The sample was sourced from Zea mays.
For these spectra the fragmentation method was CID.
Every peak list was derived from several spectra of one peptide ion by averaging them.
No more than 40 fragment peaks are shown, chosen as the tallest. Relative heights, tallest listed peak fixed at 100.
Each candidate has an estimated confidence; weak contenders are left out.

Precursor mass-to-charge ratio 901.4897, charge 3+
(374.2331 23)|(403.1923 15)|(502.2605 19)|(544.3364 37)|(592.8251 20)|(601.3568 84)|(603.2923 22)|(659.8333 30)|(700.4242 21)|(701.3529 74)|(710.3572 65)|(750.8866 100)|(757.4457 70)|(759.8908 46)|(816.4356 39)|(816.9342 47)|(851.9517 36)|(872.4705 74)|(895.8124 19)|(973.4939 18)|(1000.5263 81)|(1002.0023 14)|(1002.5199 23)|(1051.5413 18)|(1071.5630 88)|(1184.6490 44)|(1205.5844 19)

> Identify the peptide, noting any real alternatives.
TMGIVPHTDPGVLTVLAQDGVGGLQVK, probability 99%

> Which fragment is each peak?
y3+ 374.2331 | b4+ 403.1923 | b5+ 502.2605 | y5+ 544.3364 | y12++ 592.8251 | y6+ 601.3568 | b12++ 603.2923 | b13++ 659.8333 | y7+ 700.4242 | b14-H2O++ 701.3529 | b14++ 710.3572 | b15-H2O++ 750.8866 | y8+ 757.4457 | b15++ 759.8908 | b16++ 816.4356 | b16++ M+1 816.9342 | b17++ 851.9517 | y9+ 872.4705 | b19++ 973.4939 | y10+ 1000.5263 | b20++ 1002.0023 | b20++ M+1 1002.5199 | b21++ 1051.5413 | y11+ 1071.5630 | y12+ 1184.6490 | b12+ 1205.5844

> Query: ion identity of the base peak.
m/z: 750.8866 | Ion: b15-H2O++ | Description: the first 15 residues (TMGIVPHTDPGVLTV), charge 2+ after loss of water

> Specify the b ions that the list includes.
b4, b5, b12, b13, b14, b15, b16, b17, b19, b20 and b21.

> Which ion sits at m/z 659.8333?
m/z 659.8333: b13++, the first 13 residues (TMGIVPHTDPGVL), charge 2+.

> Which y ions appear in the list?
y3, y5, y6, y7, y8, y9, y10, y11 and y12.